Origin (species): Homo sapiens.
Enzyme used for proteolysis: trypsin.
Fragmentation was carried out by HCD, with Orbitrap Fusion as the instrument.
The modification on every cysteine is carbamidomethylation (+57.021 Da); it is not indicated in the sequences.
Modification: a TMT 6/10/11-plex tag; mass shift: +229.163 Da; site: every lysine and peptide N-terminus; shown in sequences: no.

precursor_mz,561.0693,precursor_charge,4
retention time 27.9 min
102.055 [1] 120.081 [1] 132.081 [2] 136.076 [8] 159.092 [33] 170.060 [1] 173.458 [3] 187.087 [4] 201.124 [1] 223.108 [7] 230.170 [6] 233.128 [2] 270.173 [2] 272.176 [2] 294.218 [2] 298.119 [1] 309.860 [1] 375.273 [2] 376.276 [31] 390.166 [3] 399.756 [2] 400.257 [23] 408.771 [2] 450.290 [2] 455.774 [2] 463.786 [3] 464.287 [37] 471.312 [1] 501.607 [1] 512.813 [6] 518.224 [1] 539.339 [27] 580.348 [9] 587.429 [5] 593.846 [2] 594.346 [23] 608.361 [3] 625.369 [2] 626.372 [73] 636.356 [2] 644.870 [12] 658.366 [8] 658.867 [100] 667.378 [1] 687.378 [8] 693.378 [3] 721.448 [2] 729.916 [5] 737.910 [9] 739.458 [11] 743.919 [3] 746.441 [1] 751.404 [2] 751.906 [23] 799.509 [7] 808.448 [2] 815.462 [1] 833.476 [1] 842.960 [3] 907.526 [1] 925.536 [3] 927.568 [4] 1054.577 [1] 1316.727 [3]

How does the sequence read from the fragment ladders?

Precursor: m/z 561.0693; charge: 4+; neutral mass: 2240.248 Da.

The y ladder begins at 19.018 (water plus a proton) and is read from the C-terminus:
y1 376.276: +357.258 = K(+229.16)
y2 539.339: +163.063 = Y
y3 626.372: +87.033 = S
y4 739.458: +113.086 = L/I
y5 925.536: +186.078 = W
y6 1054.577: +129.041 = E
Gap from the last y ion to MH+: 1186.68 = an open gap

In the b series, reading runs from the N-terminus and begins at a proton (1.007):
b1 587.429: +586.422 = K(+229.16) with the terminal +229.16
b3 799.509: +212.080 = a gap that could be D + P
b4 927.568: +128.059 = Q
b? 1316.727: +389.159 = an open gap

The complement of y 1054.577 lies 260.12 from b 927.568: a gap that could be L/I + M(+15.99), or P + Y

Sequence with mass gaps: K{212.080}Q{260.12}EWLSYK. I and L are not distinguished.

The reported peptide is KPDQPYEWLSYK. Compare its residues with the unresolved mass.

Gap 212.080 -> PD (212.080)
Gap 260.12 -> PY (260.116)
Total: 2240.245 Da calculated, 2240.248 Da from the precursor.

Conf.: 99%
Labelled peaks: 376.276 -> y1, 539.339 -> y2, 270.173 -> y2^2, 626.372 -> y3, 739.458 -> y4, 925.536 -> y5, 1054.577 -> y6, 587.429 -> b1, 294.218 -> b1^2, 799.509 -> b3, 400.257 -> b3^2, 927.568 -> b4, 464.287 -> b4^2, 512.813 -> b5^2, 594.346 -> b6^2, 1316.727 -> b7, 658.867 -> b7^2, 751.906 -> b8^2, 808.448 -> b9^2, 608.361 -> y3-H2O, 721.448 -> y4-H2O, 907.526 -> y5-H2O, 455.774 -> b4-NH3^2, 842.960 -> b10-H2O^2, 201.124 -> internal-LS, 390.166 -> internal-PYE, 518.224 -> internal-QPYE, 102.055 -> Imm-E, 136.076 -> Imm-Y, 159.092 -> Imm-W, 230.170 -> tag ion